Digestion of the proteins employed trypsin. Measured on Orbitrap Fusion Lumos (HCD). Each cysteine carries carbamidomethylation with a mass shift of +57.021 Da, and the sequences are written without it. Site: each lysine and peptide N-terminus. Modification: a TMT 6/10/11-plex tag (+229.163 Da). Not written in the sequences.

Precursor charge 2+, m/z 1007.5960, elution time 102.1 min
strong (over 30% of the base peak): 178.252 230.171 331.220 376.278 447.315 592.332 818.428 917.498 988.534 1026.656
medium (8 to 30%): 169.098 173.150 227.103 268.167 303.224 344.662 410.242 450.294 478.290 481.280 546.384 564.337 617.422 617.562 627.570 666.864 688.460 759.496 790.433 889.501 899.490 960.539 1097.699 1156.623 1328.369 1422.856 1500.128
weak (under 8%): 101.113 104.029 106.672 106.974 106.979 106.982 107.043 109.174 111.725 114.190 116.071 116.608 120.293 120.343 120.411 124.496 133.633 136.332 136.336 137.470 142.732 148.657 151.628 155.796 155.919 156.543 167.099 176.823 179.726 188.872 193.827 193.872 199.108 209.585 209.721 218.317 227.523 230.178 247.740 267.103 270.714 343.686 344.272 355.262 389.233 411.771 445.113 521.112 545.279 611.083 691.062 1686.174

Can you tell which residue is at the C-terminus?
That is lysine (K).

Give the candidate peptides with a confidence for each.
1. TFNPEVAPAVAAAVAK [99%]

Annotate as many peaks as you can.
169.098 (internal AP), 199.108 (internal PE-CO), 227.103 (internal PE), 230.171 (cleaved tag), 268.167 (internal VAP), 303.224 (a1), 331.220 (b1), 376.278 (y1), 410.242 (internal PAVAA), 447.315 (y2), 450.294 (a2), 478.290 (b2), 481.280 (internal PAVAAA), 546.384 (y3), 564.337 (a3), 592.332 (b3), 617.422 (y4), 688.460 (y5), 759.496 (y6), 790.433 (a5), 818.428 (b5), 889.501 (a6), 899.490 (b6-H2O), 917.498 (b6), 960.539 (a7), 988.534 (b7), 1026.656 (y9), 1097.699 (y10), 1156.623 (b9), 1422.856 (y13)

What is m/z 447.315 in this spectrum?
Identity of m/z 447.315: y2 - the last 2 residues (AK), charge 1+.